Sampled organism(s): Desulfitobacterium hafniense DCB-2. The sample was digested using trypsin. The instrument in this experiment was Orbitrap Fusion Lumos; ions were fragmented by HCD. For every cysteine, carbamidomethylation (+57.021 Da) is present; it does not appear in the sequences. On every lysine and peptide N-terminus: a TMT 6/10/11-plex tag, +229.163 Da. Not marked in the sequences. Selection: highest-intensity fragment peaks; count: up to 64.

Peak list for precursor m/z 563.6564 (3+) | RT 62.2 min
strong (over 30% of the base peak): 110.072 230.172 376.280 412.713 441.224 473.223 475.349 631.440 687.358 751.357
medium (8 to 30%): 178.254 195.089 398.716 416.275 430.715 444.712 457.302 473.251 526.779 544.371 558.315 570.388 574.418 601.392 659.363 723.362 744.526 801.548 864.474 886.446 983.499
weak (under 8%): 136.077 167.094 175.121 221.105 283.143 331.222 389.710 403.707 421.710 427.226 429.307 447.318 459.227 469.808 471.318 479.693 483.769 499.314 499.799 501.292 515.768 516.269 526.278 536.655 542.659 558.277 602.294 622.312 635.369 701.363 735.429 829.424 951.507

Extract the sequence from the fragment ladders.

The precursor at m/z 563.6564, charge 3+, has a neutral mass of 1687.947 Da.

y series read C-terminus first; origin at water plus a proton (19.018):
y1 376.280: +357.262 = K(+229.16)
y2 475.349: +99.069 = V
y3 574.418: +99.069 = V
y4 631.440: +57.022 = G
y5 744.526: +113.086 = L/I
y6 801.548: +57.022 = G
Going from the last y ion to the whole peptide (MH+): 887.41 = residues left unassigned

Stepping through the b ions from the N-terminus, beginning from a proton (1.007):
b1 331.222: +330.215 = T with the terminal +229.16
b(n) 622.312: +291.090 = a gap consistent with C(+57.02) + M
b(n) 751.357: +129.045 = E

Joining the ladders at b 751.357 and y 801.548: 137.06 = H

The steps fix T<291.090>EHGLGVVK, where a mass stands for residues that they leave open. Leu and Ile weigh the same, so both are written L.

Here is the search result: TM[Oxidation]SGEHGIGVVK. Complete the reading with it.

291.090 Da is M[Oxidation]SG, whose residues add up to 291.089.
Whole peptide: calculated 1687.933 Da, measured 1687.947.

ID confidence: high, 99%
Fragment assignments:
110.072,Imm-H
167.094,internal HG-CO
195.089,internal HG
230.172,tag ion
331.222,b1
376.280,y1
444.712,b6^2
469.808,y7^2
473.223,b7^2
475.349,y2
501.292,b3-CH4SO
558.277,b9^2
558.315,b4-CH4SO
574.418,y3
622.312,b4
631.440,y4
687.358,b5-CH4SO
723.362,a5
744.526,y5
751.357,b5
801.548,y6